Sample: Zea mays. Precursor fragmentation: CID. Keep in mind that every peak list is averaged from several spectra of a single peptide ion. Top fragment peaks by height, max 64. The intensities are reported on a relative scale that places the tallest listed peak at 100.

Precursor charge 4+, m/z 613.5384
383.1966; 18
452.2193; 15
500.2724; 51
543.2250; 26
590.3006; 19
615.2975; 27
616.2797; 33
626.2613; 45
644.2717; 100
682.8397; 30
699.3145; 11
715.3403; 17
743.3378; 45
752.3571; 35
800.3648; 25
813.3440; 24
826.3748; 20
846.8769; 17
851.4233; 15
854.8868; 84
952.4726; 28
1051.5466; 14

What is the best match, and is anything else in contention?
1) RPEC[+57.0215]TVGGDDGQQVTVHDPEVR: 99%

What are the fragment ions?
500.27 -> y4, 615.30 -> y5, 752.36 -> y6, 851.42 -> y7, 952.47 -> y8, 1051.55 -> y9, 590.30 -> y10++, 682.84 -> y12++, 826.37 -> y15++, 854.89 -> y16++, 383.20 -> b3, 543.23 -> b4, 644.27 -> b5, 743.34 -> b6, 800.36 -> b7, 626.26 -> b5-H2O, 616.28 -> a5, 715.34 -> a6

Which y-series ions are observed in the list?
y4, y5, y6, y7, y8, y9, y10, y12, y15 and y16.

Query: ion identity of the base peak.
mz=644.2717; ion=b5; description=the first 5 residues (RPECT), charge 1+

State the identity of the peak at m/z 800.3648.
That's b7 at m/z 800.3648, in other words the first 7 residues (RPECTVG), charge 1+.

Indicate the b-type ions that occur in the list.
b3, b4, b5, b6 and b7.